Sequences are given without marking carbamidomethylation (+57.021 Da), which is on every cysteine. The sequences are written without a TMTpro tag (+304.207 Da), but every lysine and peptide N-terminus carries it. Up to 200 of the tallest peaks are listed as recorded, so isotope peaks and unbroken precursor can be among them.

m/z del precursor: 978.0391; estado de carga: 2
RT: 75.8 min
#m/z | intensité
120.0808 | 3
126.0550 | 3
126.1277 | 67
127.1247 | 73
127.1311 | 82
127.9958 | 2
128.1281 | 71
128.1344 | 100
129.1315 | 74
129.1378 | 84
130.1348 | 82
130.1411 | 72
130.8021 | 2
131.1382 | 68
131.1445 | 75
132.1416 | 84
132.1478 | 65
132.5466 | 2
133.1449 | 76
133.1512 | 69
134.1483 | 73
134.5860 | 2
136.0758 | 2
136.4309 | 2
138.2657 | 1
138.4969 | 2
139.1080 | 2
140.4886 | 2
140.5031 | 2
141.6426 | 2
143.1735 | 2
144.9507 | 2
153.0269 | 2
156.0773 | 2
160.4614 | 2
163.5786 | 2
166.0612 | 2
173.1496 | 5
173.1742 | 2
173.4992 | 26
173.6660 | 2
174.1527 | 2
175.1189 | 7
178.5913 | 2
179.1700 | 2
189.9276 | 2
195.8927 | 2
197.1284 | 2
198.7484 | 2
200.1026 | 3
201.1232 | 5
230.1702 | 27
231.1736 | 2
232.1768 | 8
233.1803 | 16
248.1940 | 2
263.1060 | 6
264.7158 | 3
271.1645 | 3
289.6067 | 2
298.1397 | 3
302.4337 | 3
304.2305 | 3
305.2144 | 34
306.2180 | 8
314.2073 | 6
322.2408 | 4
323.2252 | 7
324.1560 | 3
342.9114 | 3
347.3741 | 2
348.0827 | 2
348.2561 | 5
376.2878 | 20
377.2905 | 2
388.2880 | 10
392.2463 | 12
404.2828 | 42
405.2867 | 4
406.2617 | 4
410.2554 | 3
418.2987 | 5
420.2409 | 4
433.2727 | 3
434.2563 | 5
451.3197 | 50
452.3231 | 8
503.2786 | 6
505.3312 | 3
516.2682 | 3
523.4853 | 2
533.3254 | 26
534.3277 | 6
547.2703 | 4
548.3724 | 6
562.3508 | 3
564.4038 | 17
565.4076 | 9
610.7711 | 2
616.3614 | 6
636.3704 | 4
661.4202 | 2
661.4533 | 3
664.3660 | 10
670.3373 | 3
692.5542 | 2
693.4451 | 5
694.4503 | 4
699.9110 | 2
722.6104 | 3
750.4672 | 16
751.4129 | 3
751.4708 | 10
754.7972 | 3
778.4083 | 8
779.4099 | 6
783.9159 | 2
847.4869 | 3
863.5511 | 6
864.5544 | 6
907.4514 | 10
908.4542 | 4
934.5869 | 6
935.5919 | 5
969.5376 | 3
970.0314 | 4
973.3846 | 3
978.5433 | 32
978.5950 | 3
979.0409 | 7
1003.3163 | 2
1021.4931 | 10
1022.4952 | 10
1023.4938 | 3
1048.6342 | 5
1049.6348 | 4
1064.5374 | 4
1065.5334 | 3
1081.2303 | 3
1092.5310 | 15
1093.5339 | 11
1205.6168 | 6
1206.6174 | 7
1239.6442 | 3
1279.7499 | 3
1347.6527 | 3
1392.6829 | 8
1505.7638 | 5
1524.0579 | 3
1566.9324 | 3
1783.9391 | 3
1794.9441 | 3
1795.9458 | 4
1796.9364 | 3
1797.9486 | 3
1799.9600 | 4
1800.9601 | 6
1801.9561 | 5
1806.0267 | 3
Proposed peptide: VEMNENALGELK
Chance of being right: 99%
Other possibilities: -
Modifications: only the fixed ones
Molecular formula: C72[13C]14H145N17[15N]4O27S
Theoretical neutral mass: 1954.0691 Da
Bond coverage: 11 of 11
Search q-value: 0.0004
Measured neutral mass: 1954.064 Da
Matched peaks:
- 451.3197: y1
- 564.4038: y2
- 693.4451: y3
- 750.4672: y4
- 863.5511: y5
- 934.5869: y6
- 1048.6342: y7
- 404.2828: b1
- 533.3254: b2
- 664.3660: b3
- 778.4083: b4
- 907.4514: b5
- 1021.4931: b6
- 1092.5310: b7
- 1205.6168: b8
- 376.2878: a1
- 505.3312: a2
- 636.3704: a3
- 1064.5374: a7
- 305.2144: intact tag
- 126.1277: reporter
- 127.1247: reporter
- 127.1311: reporter
- 128.1281: reporter
- 128.1344: reporter
- 129.1315: reporter
- 129.1378: reporter
- 130.1348: reporter
- 130.1411: reporter
- 131.1382: reporter
- 131.1445: reporter
- 132.1416: reporter
- 132.1478: reporter
- 133.1449: reporter
- 133.1512: reporter
- 134.1483: reporter
- 306.2180: intact tag 13C
- 377.2905: a1 13C
- 405.2867: b1 13C
- 452.3231: y1 13C
- 534.3277: b2 13C
- 565.4076: y2 13C
- 694.4503: y3 13C
- 751.4708: y4 13C
- 779.4099: b4 13C
- 864.5544: y5 13C
- 908.4542: b5 13C
- 935.5919: y6 13C
- 1022.4952: b6 13C
- 1023.4938: b6 13C2
- 1049.6348: y7 13C
- 1065.5334: a7 13C
- 1093.5339: b7 13C
- 1206.6174: b8 13C

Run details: Sampled organism(s): Rattus norvegicus. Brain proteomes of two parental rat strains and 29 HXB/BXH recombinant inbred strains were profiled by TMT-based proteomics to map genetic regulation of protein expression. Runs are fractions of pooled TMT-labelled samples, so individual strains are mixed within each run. Sample details: material: whole brain. Digested with trypsin. For these measurements the instrument was Orbitrap Fusion and fragmentation was done by HCD.